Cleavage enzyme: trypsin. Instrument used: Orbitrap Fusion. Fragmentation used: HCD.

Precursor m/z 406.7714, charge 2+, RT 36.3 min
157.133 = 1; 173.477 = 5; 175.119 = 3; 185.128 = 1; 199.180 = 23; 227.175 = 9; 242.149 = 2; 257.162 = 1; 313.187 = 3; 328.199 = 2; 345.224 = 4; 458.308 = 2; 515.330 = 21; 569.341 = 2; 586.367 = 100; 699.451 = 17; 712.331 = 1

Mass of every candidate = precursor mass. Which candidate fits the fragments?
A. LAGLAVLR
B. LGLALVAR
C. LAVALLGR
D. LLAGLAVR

Which one? D, LLAGLAVR.

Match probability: 99%
Peak annotations: y6 at 586.37, a2 at 199.18, y5 at 515.33, y7 at 699.45, b2 at 227.18, y3 at 345.22, y1 at 175.12, int AGLA at 313.19, int LAG at 242.15, y4 at 458.31, y6-NH3 at 569.34, y3-NH3 at 328.20, int LA-CO at 157.13, y2-NH3 at 257.16, int LA at 185.13